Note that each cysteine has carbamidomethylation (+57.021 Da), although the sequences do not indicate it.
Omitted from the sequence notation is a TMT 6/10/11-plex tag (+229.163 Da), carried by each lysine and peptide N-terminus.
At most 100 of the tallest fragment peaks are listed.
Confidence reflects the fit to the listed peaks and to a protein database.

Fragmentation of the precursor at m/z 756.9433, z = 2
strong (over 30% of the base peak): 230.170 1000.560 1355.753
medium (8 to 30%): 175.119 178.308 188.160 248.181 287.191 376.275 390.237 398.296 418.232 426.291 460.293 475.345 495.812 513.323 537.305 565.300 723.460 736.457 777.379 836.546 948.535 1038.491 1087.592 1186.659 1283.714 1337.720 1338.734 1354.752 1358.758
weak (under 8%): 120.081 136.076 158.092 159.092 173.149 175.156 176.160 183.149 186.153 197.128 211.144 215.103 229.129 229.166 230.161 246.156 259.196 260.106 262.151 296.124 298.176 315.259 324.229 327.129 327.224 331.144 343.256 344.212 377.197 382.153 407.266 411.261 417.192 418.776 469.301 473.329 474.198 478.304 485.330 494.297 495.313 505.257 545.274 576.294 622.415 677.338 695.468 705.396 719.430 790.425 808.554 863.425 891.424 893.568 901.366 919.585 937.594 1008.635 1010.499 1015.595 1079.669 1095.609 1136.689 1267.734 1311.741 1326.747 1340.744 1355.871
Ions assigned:
| m/z | ion |
|---|---|
| 175.119 | y(1) +R |
| 246.156 | y(2) +A |
| 377.197 | y(3) +M |
| 505.257 | y(5) +AG |
| 576.294 | y(6) +A |
| 677.338 | y(7) +T |
| 790.425 | y(8) +L |
| 1000.560 | y(10) +PL |
| 1087.592 | y(11) +S |
| 1186.659 | y(12) +V |
| 327.224 | b(1) +P |
| 426.291 | b(2) +V |
| 513.323 | b(3) +S |
| 723.460 | b(5) +PL |
| 836.546 | b(6) +L |
| 937.594 | b(7) +T |
| 1008.635 | b(8) +A |
| 1079.669 | b(9) +A |
| 1136.689 | b(10) +G |
| 1267.734 | b(11) +M |
| 158.092 | y(1)-NH3 |
| 229.129 | y(2)-NH3 |
| 417.192 | y(4)-NH3 |
| 495.313 | b(3)-H2O |
| 919.585 | b(7)-H2O |
| 398.296 | a(2) |
| 485.330 | a(3) |
| 695.468 | a(5) |
| 808.554 | a(6) |
| 260.106 | int(AGM) |
| 298.176 | int(SPL) |
| 324.229 | int(PLL) |
| 331.144 | int(AAGM) |
| 411.261 | int(SPLL) |
| 230.170 | tag ion |
Proposed peptide: PVSPLLTAAGMAR
Posterior probability: 0.99
Modified residues: only the fixed ones
Formula: C64[13C]4H118N17[15N]O18S
Error: +1.6 ppm
Intensity explained: 44%
Bonds covered: 11 of 12
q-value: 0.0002
From protein: Creatine kinase U-type, mitochondrial (Ckmt1, P30275)
Residues: 231-243
Species: Mus musculus
Precursor neutral mass: 1511.872 Da
Order taken from the database: P4-L5

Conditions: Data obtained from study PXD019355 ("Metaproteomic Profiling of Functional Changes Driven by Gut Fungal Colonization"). Sampled organism(s): Mus musculus. Peptides were generated by digestion with trypsin. MS/MS on Orbitrap Fusion Lumos, fragmentation by HCD.